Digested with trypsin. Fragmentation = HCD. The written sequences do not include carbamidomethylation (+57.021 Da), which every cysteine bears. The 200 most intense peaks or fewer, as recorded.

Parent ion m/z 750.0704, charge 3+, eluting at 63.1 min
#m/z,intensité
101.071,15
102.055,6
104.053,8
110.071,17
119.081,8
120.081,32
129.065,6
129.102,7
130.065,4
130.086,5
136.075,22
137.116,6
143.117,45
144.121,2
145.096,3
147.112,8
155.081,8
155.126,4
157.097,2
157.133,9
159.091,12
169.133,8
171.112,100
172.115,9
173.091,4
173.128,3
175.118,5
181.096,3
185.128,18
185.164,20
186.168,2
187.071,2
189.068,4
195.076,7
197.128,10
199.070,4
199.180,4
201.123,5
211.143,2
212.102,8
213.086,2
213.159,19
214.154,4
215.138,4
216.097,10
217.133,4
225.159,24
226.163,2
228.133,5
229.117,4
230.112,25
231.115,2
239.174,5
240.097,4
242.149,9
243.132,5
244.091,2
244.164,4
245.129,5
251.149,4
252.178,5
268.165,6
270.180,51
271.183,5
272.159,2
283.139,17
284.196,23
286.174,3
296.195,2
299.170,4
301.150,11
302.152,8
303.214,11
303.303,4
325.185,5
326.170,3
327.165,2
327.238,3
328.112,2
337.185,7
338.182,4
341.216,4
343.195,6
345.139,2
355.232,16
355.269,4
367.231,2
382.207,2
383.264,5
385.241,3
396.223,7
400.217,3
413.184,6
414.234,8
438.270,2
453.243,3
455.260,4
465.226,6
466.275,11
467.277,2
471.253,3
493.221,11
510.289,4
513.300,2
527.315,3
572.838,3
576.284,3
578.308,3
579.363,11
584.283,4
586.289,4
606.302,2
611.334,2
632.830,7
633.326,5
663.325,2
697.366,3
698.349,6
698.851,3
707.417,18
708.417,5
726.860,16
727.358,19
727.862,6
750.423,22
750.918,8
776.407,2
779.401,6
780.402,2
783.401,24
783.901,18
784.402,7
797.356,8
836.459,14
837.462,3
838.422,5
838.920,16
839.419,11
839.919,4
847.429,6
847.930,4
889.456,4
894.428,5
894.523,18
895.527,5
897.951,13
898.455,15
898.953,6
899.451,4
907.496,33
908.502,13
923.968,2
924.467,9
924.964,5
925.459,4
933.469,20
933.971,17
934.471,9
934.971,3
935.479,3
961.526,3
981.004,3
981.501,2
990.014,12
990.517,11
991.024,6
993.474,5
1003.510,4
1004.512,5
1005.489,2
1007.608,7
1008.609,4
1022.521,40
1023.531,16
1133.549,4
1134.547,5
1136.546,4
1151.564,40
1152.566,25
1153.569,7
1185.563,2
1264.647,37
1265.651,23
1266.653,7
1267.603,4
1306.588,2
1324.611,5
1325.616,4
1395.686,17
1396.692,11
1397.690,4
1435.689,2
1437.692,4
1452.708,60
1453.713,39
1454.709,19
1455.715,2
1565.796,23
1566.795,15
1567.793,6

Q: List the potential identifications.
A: VAVLATQLGMLEDAEQLYRK
Match probability: 0.99

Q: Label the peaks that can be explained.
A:
- 101.071: Imm-Q
- 102.055: Imm-E
- 104.053: Imm-M
- 129.102: y1-H2O
- 130.086: y1-NH3
- 136.075: Imm-Y
- 143.117: a2
- 144.121: a2 M+1
- 145.096: AT-CO internal
- 147.112: y1
- 155.081: AT-H2O internal
- 157.133: LA-CO internal
- 171.112: b2
- 172.115: b2 M+1
- 173.091: AT internal
- 185.128: LA internal
- 185.164: VL-CO internal
- 186.168: VL-CO internal M+1
- 187.071: DA internal
- 189.068: GM internal
- 212.102: TQ-H2O internal
- 213.159: VL internal
- 214.154: QL-CO internal
- 215.138: LE-CO internal
- 230.112: TQ internal
- 231.115: TQ internal M+1
- 242.149: QL internal
- 243.132: LE internal
- 245.129: ML internal
- 268.165: LAT-H2O internal
- 270.180: b3
- 271.183: b3 M+1
- 283.139: ATQ-H2O internal
- 284.196: AVL internal
- 286.174: LAT internal
- 299.170: QLG internal
- 301.150: ATQ internal
- 302.152: LGM internal
- 303.214: y2
- 325.185: TQL-H2O internal
- 343.195: TQL internal
- 355.232: AVLA internal
- 355.269: a4
- 383.264: b4
- 385.241: VLAT internal
- 400.217: TQLG internal
- 414.234: LATQ internal
- 466.275: y3
- 467.277: y3 M+1
- 576.284: y9²⁺
- 579.363: y4
- 632.830: y10²⁺
- 633.326: y10²⁺ M+1
- 698.349: y11²⁺
- 698.851: y11²⁺ M+1
- 707.417: y5
- 708.417: y5 M+1
- 726.860: y12²⁺
- 727.358: y12²⁺ M+1
- 727.862: y12²⁺ M+2
- 783.401: y13²⁺
- 783.901: y13²⁺ M+1
- 784.402: y13²⁺ M+2
- 836.459: y6
- 837.462: y6 M+1
- 838.422: y14-H2O²⁺
- 838.920: y14-NH3²⁺
- 839.419: y14-NH3²⁺ M+1
- 839.919: y14-NH3²⁺ M+2
- 847.429: y14²⁺
- 847.930: y14²⁺ M+1
- 897.951: y15²⁺
- 898.455: y15²⁺ M+1
- 898.953: y15²⁺ M+2
- 899.451: y15²⁺ M+3
- 907.496: y7
- 908.502: y7 M+1
- 924.467: y16-H2O²⁺
- 924.964: y16-H2O²⁺ M+1
- 925.459: y16-H2O²⁺ M+2
- 933.469: y16²⁺
- 933.971: y16²⁺ M+1
- 934.471: y16²⁺ M+2
- 934.971: y16²⁺ M+3
- 981.004: y17-H2O²⁺
- 981.501: y17-H2O²⁺ M+1
- 990.014: y17²⁺
- 990.517: y17²⁺ M+1
- 991.024: y17²⁺ M+2
- 1004.512: y8-H2O
- 1005.489: y8-NH3
- 1022.521: y8
- 1023.531: y8 M+1
- 1133.549: y9-H2O
- 1134.547: y9-NH3
- 1151.564: y9
- 1152.566: y9 M+1
- 1153.569: y9 M+2
- 1264.647: y10
- 1265.651: y10 M+1
- 1266.653: y10 M+2
- 1395.686: y11
- 1396.692: y11 M+1
- 1397.690: y11 M+2
- 1435.689: y12-NH3
- 1452.708: y12
- 1453.713: y12 M+1
- 1454.709: y12 M+2
- 1455.715: y12 M+3
- 1565.796: y13
- 1566.795: y13 M+1
- 1567.793: y13 M+2

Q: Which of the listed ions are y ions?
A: y1, y2, y3, y4, y5, y6, y7, y8, y9, y10, y11, y12, y13, y14, y15, y16 and y17.